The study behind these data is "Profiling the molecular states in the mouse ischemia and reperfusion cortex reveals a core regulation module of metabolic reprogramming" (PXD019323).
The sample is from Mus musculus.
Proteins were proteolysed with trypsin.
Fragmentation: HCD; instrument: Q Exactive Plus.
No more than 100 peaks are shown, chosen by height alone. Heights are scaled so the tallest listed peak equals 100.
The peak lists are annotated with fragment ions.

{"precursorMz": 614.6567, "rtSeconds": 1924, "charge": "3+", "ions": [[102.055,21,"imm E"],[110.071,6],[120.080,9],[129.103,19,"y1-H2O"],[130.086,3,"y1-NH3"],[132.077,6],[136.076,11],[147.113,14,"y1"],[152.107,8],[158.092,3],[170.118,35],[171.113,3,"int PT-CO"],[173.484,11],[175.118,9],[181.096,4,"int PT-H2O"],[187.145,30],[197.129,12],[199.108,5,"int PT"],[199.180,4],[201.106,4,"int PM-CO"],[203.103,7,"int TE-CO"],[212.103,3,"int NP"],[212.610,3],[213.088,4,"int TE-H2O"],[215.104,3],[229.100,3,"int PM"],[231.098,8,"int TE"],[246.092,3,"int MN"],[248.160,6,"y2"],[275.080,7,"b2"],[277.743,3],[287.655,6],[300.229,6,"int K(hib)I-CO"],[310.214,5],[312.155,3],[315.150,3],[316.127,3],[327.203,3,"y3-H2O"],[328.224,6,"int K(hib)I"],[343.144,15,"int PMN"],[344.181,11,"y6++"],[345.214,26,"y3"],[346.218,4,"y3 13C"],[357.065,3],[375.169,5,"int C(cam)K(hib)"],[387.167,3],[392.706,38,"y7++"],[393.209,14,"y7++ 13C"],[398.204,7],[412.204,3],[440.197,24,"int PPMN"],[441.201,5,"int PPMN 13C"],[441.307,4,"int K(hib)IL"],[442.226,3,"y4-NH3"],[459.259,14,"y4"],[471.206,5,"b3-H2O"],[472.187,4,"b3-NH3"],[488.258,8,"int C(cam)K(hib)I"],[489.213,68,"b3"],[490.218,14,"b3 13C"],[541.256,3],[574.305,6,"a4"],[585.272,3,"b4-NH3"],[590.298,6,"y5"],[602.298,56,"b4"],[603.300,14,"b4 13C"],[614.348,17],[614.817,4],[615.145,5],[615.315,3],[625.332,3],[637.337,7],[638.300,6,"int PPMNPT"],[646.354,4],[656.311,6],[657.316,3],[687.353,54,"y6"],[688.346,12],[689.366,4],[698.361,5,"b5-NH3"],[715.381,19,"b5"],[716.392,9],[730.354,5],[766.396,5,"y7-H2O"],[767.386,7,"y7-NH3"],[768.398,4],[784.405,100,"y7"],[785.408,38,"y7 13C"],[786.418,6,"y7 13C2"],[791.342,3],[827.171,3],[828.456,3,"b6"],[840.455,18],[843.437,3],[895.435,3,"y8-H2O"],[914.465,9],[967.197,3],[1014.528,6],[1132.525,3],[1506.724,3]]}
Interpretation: NC(cam)K(hib)ILLTEPPMNPTK
Posterior probability: 0.90
PTMs: carbamidomethylation on C2 and hydroxyisobutyrylation on K3
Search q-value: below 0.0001
Precursor neutral mass: 1840.948 Da
Order not fixed by the main ion series: N1-C2, T7-E8